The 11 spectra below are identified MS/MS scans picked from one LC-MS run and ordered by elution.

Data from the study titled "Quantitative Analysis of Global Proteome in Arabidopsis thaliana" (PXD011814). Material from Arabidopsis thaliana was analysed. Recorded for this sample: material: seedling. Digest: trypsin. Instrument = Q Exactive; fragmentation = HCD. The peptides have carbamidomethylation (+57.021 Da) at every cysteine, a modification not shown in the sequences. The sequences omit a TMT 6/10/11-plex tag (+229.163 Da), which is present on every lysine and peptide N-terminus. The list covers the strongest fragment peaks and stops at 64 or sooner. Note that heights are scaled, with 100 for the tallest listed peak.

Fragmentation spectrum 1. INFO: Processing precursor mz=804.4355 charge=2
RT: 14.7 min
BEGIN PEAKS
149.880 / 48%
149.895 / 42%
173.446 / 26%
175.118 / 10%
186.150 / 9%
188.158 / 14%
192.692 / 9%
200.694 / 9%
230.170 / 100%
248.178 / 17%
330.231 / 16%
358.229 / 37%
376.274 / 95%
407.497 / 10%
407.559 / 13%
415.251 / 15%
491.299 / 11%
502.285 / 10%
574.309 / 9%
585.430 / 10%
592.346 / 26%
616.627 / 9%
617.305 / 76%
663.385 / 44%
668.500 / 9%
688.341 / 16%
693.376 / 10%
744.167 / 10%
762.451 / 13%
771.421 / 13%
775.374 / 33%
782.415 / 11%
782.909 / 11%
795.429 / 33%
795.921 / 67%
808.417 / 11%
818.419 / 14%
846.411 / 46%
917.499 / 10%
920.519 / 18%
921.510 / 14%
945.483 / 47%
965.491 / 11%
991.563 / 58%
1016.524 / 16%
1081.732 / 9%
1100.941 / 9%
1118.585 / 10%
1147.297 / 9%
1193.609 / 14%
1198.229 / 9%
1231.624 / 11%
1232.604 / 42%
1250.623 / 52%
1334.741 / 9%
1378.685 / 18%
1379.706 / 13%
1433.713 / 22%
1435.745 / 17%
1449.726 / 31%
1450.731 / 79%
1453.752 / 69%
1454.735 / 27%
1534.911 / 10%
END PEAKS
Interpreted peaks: 376.274 [y1]; 491.299 [y2]; 592.346 [y3]; 663.385 [y4]; 762.451 [y5]; 920.519 [y7]; 991.563 [y8]; 1193.609 [y10]; 1250.623 [y11]; 358.229 [b1]; 415.251 [b2]; 502.285 [b3]; 617.305 [b4]; 688.341 [b5]; 775.374 [b6]; 846.411 [b7]; 945.483 [b8]; 1016.524 [b9]; 1232.604 [b11]; 330.231 [a1]; 818.419 [a7]; 795.429 [precursor-18(2+)]; 795.921 [precursor-17(2+)]; 230.170 [cleaved tag]
Assignment: QGSDASAVATDK
Probability: 0.99

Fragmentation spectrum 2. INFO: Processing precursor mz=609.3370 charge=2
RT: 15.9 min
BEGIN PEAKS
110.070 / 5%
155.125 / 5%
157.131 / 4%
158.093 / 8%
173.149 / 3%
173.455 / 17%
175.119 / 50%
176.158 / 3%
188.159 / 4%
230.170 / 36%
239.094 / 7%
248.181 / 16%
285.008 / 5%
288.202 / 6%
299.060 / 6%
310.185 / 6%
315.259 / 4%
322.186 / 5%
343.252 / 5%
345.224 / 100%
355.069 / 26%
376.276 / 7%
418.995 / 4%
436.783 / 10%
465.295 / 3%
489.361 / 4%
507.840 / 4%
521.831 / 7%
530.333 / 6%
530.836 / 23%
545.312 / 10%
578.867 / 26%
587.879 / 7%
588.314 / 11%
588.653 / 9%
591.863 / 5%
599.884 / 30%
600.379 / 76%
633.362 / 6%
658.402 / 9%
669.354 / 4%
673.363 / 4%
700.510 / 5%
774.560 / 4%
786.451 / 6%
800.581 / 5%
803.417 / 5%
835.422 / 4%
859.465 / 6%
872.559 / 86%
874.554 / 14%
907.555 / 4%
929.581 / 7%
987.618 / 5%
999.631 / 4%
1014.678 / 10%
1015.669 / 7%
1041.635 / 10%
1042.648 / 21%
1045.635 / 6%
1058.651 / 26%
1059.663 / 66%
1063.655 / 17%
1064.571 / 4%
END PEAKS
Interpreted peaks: 175.119 [y1]; 673.363 [y5]; 859.465 [y7]; 545.312 [b3]; 658.402 [b4]; 786.451 [b5]; 158.093 [y1-17]; 230.170 [cleaved tag]
Assignment: ESVLQQER
Probability: 0.90

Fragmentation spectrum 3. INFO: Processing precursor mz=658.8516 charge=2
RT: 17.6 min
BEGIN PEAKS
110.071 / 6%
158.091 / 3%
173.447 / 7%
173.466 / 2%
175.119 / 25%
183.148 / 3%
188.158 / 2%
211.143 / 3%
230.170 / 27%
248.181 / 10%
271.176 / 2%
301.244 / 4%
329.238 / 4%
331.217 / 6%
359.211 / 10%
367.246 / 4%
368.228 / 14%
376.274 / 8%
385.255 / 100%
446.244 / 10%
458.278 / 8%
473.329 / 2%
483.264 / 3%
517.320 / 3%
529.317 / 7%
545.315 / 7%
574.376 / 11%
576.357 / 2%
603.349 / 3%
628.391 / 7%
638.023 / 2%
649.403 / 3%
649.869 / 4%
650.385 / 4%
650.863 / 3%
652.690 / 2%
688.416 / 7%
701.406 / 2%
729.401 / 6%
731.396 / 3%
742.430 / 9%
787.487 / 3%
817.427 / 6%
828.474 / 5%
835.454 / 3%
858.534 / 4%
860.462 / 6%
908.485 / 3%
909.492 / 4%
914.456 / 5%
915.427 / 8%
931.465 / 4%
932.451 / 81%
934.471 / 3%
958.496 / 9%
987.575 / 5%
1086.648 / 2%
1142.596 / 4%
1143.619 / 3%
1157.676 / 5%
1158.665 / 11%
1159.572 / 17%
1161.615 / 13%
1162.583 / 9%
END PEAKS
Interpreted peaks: 175.119 [y1]; 385.255 [y3]; 958.496 [y9]; 359.211 [b1]; 446.244 [b2]; 545.315 [b3]; 817.427 [b6]; 932.451 [b7]; 1142.596 [b9]; 158.091 [y1-17]; 271.176 [y2-17]; 367.246 [y3-18]; 368.228 [y3-17]; 915.427 [b7-17]; 331.217 [a1]; 517.320 [a3]; 183.148 [int PL-28]; 211.143 [int PL]; 230.170 [cleaved tag]
Assignment: ESVNASDPLR
Probability: 0.95

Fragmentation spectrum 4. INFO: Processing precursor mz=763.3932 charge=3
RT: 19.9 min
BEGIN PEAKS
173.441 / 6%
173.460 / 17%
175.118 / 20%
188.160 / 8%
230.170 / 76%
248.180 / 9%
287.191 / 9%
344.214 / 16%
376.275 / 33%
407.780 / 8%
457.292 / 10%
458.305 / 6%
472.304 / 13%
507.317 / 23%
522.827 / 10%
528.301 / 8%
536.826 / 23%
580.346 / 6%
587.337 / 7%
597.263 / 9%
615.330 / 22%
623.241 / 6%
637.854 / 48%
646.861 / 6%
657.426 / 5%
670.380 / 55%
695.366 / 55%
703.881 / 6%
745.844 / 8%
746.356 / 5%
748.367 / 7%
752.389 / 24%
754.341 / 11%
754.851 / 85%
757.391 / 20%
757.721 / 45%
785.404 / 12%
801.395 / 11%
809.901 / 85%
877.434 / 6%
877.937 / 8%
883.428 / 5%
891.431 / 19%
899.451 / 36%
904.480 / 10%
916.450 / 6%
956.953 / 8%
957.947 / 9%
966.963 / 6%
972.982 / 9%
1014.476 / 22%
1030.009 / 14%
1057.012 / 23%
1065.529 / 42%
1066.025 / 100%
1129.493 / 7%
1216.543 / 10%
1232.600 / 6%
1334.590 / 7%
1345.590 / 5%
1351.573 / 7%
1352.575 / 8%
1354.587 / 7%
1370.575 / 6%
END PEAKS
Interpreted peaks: 376.275 [y1]; 507.317 [y2]; 670.380 [y3]; 785.404 [y4]; 899.451 [y5]; 1014.476 [y6]; 1129.493 [y7]; 1216.543 [y8]; 1345.590 [y9]; 916.450 [y11(2+)]; 972.982 [y12(2+)]; 344.214 [b1]; 457.292 [b2]; 407.780 [b3(2+)]; 472.304 [b4(2+)]; 536.826 [b5(2+)]; 580.346 [b6(2+)]; 637.854 [b7(2+)]; 695.366 [b8(2+)]; 752.389 [b9(2+)]; 809.901 [b10(2+)]; 891.431 [b11(2+)]; 956.953 [b12(2+)]; 528.301 [b5-17(2+)]; 801.395 [b10-17(2+)]; 757.391 [precursor-18(3+)]; 757.721 [precursor-17(3+)]; 230.170 [cleaved tag]
Assignment: NLKEESDDNDYMK
Probability: 0.99

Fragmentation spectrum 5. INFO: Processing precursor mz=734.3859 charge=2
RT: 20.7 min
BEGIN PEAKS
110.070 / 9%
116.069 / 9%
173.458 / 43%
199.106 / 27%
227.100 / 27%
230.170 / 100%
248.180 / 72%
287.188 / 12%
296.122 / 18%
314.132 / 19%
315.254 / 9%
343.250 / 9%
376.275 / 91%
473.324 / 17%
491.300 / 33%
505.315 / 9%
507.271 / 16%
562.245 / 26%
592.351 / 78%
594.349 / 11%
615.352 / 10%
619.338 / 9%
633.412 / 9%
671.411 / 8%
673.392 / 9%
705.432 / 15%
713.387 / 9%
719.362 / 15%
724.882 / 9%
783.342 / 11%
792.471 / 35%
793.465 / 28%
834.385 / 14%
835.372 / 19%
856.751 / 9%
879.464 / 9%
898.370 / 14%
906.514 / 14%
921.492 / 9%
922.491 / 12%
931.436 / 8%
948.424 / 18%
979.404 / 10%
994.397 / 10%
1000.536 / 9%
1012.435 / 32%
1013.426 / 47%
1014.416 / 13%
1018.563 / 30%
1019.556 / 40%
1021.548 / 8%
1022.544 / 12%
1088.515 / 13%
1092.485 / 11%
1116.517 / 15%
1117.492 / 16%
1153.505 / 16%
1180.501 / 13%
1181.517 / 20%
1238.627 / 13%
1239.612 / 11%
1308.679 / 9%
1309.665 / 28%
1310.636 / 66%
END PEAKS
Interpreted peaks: 376.275 [y1]; 633.412 [y4]; 906.514 [y6]; 1021.548 [y7]; 287.188 [b1]; 562.245 [b3]; 835.372 [b5]; 979.404 [b7]; 1092.485 [b8]; 230.170 [cleaved tag]
Assignment: GCDCLGSIK
Probability: 0.90

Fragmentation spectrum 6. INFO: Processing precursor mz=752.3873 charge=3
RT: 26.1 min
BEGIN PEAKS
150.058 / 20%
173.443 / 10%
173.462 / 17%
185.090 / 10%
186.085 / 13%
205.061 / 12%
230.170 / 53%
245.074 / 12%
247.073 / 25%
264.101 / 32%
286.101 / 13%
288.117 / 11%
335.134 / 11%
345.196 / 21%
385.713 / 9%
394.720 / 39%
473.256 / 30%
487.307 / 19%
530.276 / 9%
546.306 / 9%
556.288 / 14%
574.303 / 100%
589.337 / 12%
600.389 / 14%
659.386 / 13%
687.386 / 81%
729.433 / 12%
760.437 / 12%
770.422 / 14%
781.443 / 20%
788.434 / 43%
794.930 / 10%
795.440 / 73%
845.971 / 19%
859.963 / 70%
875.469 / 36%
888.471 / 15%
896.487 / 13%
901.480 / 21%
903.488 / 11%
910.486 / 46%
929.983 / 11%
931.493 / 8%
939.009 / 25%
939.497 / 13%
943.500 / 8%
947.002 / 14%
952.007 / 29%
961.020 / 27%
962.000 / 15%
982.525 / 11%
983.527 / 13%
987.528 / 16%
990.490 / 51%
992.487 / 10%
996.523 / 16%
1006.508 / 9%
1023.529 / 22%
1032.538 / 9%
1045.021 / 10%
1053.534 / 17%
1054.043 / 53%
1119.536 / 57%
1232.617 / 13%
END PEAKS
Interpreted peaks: 150.058 [y1]; 264.101 [y2]; 335.134 [y3]; 1023.529 [y7]; 345.196 [b1]; 473.256 [b2]; 574.303 [b3]; 687.386 [b4]; 788.434 [b5]; 875.469 [b6]; 990.490 [b7]; 1119.536 [b8]; 1232.617 [b9]; 795.440 [b10(2+)]; 859.963 [b11(2+)]; 910.486 [b12(2+)]; 961.020 [b13(2+)]; 996.523 [b14(2+)]; 247.073 [y2-17]; 1006.508 [y7-17]; 556.288 [b3-18]; 770.422 [b5-18]; 901.480 [b12-18(2+)]; 952.007 [b13-18(2+)]; 987.528 [b14-18(2+)]; 546.306 [a3]; 659.386 [a4]; 760.437 [a5]; 186.085 [int AN]; 245.074 [int DE]; 487.307 [int KE]; 600.389 [int EIK]; 729.433 [int EIKE]; 230.170 [cleaved tag]
Assignment: DQTITSDEIKETTANM
Probability: 0.99

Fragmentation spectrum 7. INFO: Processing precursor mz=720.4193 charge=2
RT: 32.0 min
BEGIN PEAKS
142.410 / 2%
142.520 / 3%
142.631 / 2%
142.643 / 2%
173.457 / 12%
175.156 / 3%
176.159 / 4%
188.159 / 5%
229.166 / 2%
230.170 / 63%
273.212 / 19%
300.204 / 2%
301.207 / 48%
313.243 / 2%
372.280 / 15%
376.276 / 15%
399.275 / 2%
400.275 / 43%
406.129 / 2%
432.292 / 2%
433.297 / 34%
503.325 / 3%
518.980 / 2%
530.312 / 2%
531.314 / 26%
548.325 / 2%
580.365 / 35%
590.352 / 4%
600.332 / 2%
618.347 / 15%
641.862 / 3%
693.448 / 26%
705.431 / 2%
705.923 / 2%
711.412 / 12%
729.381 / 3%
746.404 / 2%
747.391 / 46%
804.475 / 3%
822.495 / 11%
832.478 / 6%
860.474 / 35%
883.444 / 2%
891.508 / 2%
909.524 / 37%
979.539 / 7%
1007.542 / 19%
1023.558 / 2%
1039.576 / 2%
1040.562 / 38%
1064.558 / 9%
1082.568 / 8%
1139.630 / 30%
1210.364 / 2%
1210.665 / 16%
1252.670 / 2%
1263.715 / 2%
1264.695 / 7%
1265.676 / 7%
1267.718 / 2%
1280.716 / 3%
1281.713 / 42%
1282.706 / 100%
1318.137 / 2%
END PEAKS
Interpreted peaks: 376.276 [y1]; 433.297 [y2]; 580.365 [y3]; 693.448 [y4]; 822.495 [y5]; 909.524 [y6]; 1040.562 [y7]; 1139.630 [y8]; 301.207 [b1]; 400.275 [b2]; 531.314 [b3]; 618.347 [b4]; 747.391 [b5]; 860.474 [b6]; 1007.542 [b7]; 1064.558 [b8]; 804.475 [y5-18]; 891.508 [y6-18]; 600.332 [b4-18]; 729.381 [b5-18]; 273.212 [a1]; 372.280 [a2]; 503.325 [a3]; 590.352 [a4]; 832.478 [a6]; 711.412 [precursor-18(2+)]; 230.170 [cleaved tag]
Assignment: AVMSELFGK
Probability: 0.99

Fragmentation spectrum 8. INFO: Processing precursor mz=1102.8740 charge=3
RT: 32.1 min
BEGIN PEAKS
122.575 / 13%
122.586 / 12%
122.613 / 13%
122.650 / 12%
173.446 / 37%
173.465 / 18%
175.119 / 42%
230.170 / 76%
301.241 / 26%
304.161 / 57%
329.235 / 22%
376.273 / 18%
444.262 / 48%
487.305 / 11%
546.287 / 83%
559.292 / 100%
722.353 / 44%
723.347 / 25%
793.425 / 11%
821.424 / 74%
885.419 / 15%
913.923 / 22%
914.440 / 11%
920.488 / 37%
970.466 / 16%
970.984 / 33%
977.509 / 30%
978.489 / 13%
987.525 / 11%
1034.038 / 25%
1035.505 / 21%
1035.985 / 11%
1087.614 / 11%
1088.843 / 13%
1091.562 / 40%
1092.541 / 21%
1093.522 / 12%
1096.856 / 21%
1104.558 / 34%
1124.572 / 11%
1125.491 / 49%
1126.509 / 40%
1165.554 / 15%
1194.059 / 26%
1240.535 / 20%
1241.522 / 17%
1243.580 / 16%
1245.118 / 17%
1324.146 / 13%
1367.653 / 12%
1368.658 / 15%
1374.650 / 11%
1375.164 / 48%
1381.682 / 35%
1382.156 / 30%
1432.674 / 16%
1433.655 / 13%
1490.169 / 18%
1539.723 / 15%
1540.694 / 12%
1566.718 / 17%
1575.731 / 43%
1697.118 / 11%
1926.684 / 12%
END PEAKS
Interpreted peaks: 175.119 [y1]; 304.161 [y2]; 546.287 [y4]; 1125.491 [y9]; 1240.535 [y10]; 885.419 [y13(2+)]; 913.923 [y14(2+)]; 970.466 [y15(2+)]; 1165.554 [y18(2+)]; 1194.059 [y19(2+)]; 1243.580 [y20(2+)]; 1374.650 [y22(2+)]; 329.235 [b1]; 444.262 [b2]; 559.292 [b3]; 722.353 [b4]; 821.424 [b5]; 920.488 [b6]; 977.509 [b7]; 1124.572 [b8]; 1367.653 [b10]; 1034.038 [b15(2+)]; 1091.562 [b16(2+)]; 1566.718 [b24(2+)]; 301.241 [a1]; 793.425 [a5]; 1096.856 [precursor-18(3+)]; 230.170 [cleaved tag]; 1368.658 [b10 13C]
Assignment: VDDYVVGFNELGGKDDFSTEDLEER
Probability: 0.99

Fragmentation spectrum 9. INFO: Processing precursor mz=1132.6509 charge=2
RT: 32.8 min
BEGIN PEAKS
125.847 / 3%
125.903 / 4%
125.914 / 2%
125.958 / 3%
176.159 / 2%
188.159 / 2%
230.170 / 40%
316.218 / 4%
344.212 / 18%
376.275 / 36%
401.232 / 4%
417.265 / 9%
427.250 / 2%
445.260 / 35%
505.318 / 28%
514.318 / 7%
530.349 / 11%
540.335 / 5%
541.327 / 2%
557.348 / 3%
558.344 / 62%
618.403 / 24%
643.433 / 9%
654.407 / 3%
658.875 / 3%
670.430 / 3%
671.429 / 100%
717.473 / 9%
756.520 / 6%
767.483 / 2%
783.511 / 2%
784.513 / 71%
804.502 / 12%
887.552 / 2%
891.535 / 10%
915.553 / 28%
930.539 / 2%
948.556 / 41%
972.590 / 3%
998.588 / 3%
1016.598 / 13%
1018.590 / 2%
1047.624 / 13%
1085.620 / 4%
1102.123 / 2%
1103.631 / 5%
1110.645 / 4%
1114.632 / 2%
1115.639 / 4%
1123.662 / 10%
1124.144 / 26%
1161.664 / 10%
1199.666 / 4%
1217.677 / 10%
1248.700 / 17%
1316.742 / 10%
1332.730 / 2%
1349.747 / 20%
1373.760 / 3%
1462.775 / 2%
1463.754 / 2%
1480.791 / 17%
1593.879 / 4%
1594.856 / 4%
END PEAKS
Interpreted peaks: 376.275 [y1]; 505.318 [y2]; 618.403 [y3]; 717.473 [y4]; 804.502 [y5]; 891.535 [y6]; 948.556 [y7]; 1047.624 [y8]; 1161.664 [y9]; 1248.700 [y10]; 1349.747 [y11]; 1480.791 [y12]; 1593.879 [y13]; 344.212 [b1]; 445.260 [b2]; 558.344 [b3]; 671.429 [b4]; 784.513 [b5]; 915.553 [b6]; 1016.598 [b7]; 1103.631 [b8]; 1217.677 [b9]; 1316.742 [b10]; 1373.760 [b11]; 930.539 [y7-18]; 1332.730 [y11-17]; 1462.775 [y12-18]; 1463.754 [y12-17]; 427.250 [b2-18]; 540.335 [b3-18]; 654.407 [b4-17]; 767.483 [b5-17]; 998.588 [b7-18]; 1085.620 [b8-18]; 1199.666 [b9-18]; 316.218 [a1]; 417.265 [a2]; 530.349 [a3]; 643.433 [a4]; 756.520 [a5]; 887.552 [a6]; 1124.144 [precursor-17(2+)]; 230.170 [cleaved tag]
Assignment: NTLLIMTSNVGSSVIEK
Probability: 0.99

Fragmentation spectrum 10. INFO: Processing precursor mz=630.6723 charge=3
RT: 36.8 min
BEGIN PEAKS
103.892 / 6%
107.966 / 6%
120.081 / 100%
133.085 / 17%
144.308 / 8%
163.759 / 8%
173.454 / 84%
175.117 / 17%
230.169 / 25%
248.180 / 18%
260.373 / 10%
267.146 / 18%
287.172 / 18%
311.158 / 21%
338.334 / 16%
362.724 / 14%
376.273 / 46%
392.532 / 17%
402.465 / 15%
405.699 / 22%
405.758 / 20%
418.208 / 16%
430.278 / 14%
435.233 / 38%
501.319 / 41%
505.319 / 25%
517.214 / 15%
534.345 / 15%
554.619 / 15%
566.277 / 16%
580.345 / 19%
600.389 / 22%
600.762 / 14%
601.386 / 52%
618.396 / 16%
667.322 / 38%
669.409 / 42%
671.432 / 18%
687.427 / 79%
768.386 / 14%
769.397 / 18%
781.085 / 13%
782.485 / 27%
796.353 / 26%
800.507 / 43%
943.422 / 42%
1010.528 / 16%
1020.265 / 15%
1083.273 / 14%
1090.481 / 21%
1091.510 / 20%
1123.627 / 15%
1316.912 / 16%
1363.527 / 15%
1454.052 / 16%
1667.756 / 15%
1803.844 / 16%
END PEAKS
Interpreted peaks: 175.117 [y1]; 435.233 [y3]; 566.277 [y4]; 667.322 [y5]; 796.353 [y6]; 943.422 [y7]; 1090.481 [y8]; 430.278 [b2]; 501.319 [b3]; 600.389 [b4]; 687.427 [b5]; 800.507 [b6]; 418.208 [y3-17]; 669.409 [b5-18]; 782.485 [b6-18]; 120.081 [immonium F]; 230.169 [cleaved tag]
Assignment: ISAVSIFFETMPYR
Probability: 0.99

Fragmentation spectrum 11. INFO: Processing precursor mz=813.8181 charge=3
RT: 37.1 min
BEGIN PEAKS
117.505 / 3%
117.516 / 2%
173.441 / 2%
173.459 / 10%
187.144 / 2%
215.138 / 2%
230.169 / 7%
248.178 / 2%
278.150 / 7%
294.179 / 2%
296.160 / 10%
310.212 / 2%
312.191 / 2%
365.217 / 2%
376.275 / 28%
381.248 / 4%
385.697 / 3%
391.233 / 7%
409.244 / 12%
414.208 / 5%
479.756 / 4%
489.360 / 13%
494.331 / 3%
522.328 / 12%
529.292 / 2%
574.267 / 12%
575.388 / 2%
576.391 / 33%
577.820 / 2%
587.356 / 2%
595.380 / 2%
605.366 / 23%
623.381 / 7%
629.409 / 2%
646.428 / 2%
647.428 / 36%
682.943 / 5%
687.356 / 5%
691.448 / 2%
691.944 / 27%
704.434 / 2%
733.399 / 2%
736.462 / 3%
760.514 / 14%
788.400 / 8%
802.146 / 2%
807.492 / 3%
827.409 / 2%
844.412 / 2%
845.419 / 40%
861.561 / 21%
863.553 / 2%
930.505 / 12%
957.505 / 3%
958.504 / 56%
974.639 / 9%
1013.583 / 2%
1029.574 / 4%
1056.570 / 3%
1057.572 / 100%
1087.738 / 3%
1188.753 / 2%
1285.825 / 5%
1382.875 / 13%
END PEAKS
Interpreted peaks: 376.275 [y1]; 489.360 [y2]; 576.391 [y3]; 647.428 [y4]; 760.514 [y5]; 861.561 [y6]; 974.639 [y7]; 1087.738 [y8]; 1285.825 [y10]; 1382.875 [y11]; 691.944 [y11(2+)]; 574.267 [b3]; 687.356 [b4]; 788.400 [b5]; 845.419 [b6]; 958.504 [b7]; 1057.572 [b8]; 682.943 [y11-18(2+)]; 827.409 [b6-18]; 930.505 [a7]; 1029.574 [a8]; 187.144 [int LT-28]; 215.138 [int LT]; 278.150 [int PPT-18]; 294.179 [int VPP]; 296.160 [int PPT]; 310.212 [int IVP]; 312.191 [int PTL]; 409.244 [int PPTL]; 522.328 [int PPTLL]; 230.169 [cleaved tag]
Assignment: DNDLTGIVPPTLLTLASLK
Probability: 0.99